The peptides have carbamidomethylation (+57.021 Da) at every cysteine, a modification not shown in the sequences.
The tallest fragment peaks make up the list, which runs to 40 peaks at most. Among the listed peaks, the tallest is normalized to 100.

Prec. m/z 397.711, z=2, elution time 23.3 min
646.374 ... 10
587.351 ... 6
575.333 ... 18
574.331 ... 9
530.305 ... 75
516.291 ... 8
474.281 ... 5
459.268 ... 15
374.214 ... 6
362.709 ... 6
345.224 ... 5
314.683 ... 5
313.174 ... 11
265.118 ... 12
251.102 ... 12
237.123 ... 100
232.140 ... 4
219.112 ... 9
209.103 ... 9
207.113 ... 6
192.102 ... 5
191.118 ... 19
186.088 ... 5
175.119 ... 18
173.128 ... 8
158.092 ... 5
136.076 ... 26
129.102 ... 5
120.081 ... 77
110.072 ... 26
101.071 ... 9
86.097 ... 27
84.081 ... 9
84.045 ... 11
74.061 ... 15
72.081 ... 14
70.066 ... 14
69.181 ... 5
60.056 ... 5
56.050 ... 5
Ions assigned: y1 175.12; y2 232.14; y3 345.22; y4 459.27; y5 530.31; b2 265.12; y1-NH3 158.09; a1 74.06; a2 237.12; internal AN 186.09; immonium L/I 86.10; immonium Y 136.08
Candidate sequences: {"TYANIGR": "99%"}
PTMs: none; Monoisotopic mass: 793.4083 Da; From protein: DNA topoisomerase 1 (topA, A0ABX6ELX5); Residues: 743-749; Precursor neutral mass: 793.407 Da

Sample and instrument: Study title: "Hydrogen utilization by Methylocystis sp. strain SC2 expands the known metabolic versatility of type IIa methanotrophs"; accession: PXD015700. Sample source (organism): Methylocystis hydrogenophila. The protease here was trypsin. Mass spectrometer: Q Exactive.